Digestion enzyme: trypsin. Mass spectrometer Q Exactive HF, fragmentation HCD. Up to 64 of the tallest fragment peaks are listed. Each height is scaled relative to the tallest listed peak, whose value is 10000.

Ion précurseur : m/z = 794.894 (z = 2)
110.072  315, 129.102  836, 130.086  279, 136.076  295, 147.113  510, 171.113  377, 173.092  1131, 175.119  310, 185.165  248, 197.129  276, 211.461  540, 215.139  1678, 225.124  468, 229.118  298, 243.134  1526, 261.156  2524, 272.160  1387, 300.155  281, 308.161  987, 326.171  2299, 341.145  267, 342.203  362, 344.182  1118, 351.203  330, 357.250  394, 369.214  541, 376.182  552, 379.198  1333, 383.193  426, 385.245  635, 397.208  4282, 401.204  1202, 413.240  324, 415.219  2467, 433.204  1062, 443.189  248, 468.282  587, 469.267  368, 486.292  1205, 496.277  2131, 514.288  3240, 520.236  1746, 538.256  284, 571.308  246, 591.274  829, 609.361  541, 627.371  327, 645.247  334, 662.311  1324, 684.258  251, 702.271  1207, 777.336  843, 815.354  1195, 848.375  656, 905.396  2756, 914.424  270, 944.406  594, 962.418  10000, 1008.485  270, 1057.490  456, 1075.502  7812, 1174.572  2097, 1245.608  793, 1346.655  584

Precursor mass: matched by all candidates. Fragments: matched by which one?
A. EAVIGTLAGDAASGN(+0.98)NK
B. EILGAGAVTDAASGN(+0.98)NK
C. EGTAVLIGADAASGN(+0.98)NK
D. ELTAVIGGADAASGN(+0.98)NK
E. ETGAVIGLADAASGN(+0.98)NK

D

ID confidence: good
Other contenders: ELTAVIGGADAASGNN(+0.98)K, speculative
Peak annotations (top candidate): {"y1 +K": 147.113, "y2 +N": 261.156, "y3 +N(+0.98)": 376.182, "y4 +G": 433.204, "y5 +S": 520.236, "y6 +A": 591.274, "y7 +A": 662.311, "y8 +D": 777.336, "y9 +A": 848.375, "y10 +G": 905.396, "y11 +G": 962.418, "y12 +I": 1075.502, "y12++": 538.256, "y13 +V": 1174.572, "y14 +A": 1245.608, "y15 +T": 1346.655, "b2 +EL": 243.134, "b3 +T": 344.182, "b4 +A": 415.219, "b5 +V": 514.288, "b6 +I": 627.371, "y1-H2O": 129.102, "y1-NH3": 130.086, "y11-H2O": 944.406, "y12-H2O": 1057.490, "b2-H2O": 225.124, "b3-H2O": 326.171, "b4-H2O": 397.208, "b5-H2O": 496.277, "b6-H2O": 609.361, "a2": 215.139, "a5": 486.292, "int(AV)": 171.113, "int(TA)": 173.092, "int(TAV)": 272.160, "int(LTAV)": 385.245}